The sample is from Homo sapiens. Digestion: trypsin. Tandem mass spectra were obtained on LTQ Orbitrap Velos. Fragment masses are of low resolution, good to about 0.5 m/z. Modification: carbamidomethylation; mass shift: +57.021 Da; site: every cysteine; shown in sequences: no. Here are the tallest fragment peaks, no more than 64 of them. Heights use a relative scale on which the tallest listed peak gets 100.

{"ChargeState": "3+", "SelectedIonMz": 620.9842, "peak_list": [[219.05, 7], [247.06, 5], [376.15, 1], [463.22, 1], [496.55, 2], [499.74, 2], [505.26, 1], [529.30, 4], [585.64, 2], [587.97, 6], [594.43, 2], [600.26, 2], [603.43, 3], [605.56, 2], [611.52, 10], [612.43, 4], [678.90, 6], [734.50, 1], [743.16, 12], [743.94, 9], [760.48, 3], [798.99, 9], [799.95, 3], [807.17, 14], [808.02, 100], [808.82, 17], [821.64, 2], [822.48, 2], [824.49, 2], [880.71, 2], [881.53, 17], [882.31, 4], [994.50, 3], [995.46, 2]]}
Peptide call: VFEEDALSWEDK(+4.03)LNR(+6.02), good
Mods: a SILAC label on K12 and a heavy SILAC label on R15; Formula: C76[13C]6H119[2H]4N21O28; Calculated mass: 1859.9299 Da; Precursor mass error: +0.5 ppm; Intensity explained: 64%; Bonds covered: 6 of 14; Source protein: Cytoplasmic dynein 1 heavy chain 1 (DYNC1H1, Q14204); Protein's organism: Homo sapiens; Order taken from the database: D5-A6, S8-R15
Peak assignments:
* 219.05 = a2
* 247.06 = b2
* 529.30 = y8^2+
* 585.64 = y9^2+
* 587.97 = y14^3+
* 678.90 = y11^2+
* 743.16 = y12^2+
* 798.99 = y13-18^2+
* 808.02 = y13^2+
* 881.53 = y14^2+